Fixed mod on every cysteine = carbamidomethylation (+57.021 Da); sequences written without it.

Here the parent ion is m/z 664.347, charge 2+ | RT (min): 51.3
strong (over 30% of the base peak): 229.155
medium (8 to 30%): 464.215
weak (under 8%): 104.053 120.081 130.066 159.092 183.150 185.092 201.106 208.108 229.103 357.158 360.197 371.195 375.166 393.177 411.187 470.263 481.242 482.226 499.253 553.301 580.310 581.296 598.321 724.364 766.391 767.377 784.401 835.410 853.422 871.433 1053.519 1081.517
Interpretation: QPTTAVWSPMPL
Posterior probability: 99%
Mods: none
Theoretical neutral mass: 1326.6642 Da
Bond coverage: 6 of 11
Protein match: Vitellogenin A (VgA, A0A1L5LBJ0)
Position in protein: 546-557
Measured neutral mass: 1326.679 Da
Residues the ladder does not order: Q1-A5, P11-L12
Explained peaks: 104.053 -> imm(M), 159.092 -> imm(W), 185.092 -> int SP, 201.106 -> int PM-CO, 208.108 -> b2-H2O, 229.103 -> int PM, 229.155 -> y2, 360.197 -> y3, 371.195 -> int PTTA, 411.187 -> b4-NH3, 470.263 -> int PTTAV, 481.242 -> b5-H2O, 482.226 -> b5-NH3, 499.253 -> b5, 580.310 -> b6-H2O, 581.296 -> b6-NH3, 598.321 -> b6, 766.391 -> b7-H2O, 767.377 -> b7-NH3, 784.401 -> b7, 853.422 -> b8-H2O, 871.433 -> b8, 1081.517 -> b10-H2O

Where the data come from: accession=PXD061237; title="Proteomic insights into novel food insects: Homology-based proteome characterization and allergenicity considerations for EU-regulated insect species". Recorded for this sample: material: dried whole insect powder. Protein digestion was performed with trypsin. Mass spectrometer: Q Exactive HF.